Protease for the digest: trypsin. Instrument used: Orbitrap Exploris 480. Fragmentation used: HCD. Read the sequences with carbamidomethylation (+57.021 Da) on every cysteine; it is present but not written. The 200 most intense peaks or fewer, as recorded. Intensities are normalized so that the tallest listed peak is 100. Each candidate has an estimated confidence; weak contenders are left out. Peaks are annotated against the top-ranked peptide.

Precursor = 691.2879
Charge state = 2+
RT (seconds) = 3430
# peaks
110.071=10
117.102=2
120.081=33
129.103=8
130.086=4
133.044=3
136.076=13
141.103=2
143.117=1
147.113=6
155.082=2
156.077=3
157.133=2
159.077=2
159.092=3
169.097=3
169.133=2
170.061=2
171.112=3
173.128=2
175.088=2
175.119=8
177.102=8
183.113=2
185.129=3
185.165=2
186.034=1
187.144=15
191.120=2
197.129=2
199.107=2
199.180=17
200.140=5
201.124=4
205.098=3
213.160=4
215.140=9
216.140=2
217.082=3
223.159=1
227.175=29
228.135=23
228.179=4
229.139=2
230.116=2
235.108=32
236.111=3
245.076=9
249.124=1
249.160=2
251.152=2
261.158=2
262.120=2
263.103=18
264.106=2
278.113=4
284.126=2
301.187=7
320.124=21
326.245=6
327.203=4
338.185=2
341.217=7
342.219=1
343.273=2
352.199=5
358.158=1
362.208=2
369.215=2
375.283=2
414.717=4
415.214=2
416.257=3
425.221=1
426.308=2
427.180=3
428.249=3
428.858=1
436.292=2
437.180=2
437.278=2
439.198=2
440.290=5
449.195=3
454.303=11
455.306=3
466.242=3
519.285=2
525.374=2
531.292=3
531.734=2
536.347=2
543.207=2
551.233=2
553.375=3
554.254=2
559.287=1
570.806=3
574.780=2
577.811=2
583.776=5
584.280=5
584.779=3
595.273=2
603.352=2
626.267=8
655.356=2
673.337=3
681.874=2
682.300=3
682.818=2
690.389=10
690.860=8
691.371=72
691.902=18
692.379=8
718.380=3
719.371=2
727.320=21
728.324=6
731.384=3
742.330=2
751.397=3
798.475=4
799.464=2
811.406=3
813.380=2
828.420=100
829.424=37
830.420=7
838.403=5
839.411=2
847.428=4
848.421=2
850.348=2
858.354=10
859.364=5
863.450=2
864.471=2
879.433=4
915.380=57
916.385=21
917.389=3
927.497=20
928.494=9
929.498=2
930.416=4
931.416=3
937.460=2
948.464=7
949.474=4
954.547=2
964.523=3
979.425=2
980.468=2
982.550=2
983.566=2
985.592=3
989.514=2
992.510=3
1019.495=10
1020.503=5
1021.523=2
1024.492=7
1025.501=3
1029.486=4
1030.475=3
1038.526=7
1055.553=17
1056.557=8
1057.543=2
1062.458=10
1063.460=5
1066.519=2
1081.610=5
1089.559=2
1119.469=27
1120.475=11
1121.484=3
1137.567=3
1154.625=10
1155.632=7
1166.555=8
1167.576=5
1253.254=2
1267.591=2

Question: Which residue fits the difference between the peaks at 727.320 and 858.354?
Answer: The step is 131.034; methionine (M) has residue mass 131.040 and matches it.

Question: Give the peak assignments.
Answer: y1 +R 175.119 | y2 +Y 338.185 | y3 +Q 466.242 | y4 +C 626.267 | y5 +T 727.320 | y6 +M 858.354 | y7 +G 915.380 | y8 +F 1062.458 | y8 2+ 531.734 | y9 +G 1119.469 | b2 +DF 263.103 | b3 +G 320.124 | y7-H2O 2+ 449.195 | y9-H2O 2+ 551.233 | a2 235.108 | internal-GFG 262.120 | imm F 120.081 | imm C(cam) 133.044 | imm Y 136.076 | a2 isotope 236.111 | b2 isotope 264.106 | y5 isotope 728.324 | y6 isotope 859.364 | y7 isotope 916.385 | y7 2nd isotope 917.389 | y8 isotope 1063.460 | y9 isotope 1120.475 | y9 2nd isotope 1121.484

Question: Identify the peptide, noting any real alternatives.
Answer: DFGFGMTCQYR - 0.99

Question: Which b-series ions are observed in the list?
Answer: b2 and b3.

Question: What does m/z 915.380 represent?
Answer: m/z 915.380 corresponds to y7, i.e. the last 7 residues (GMTCQYR), charge 1+.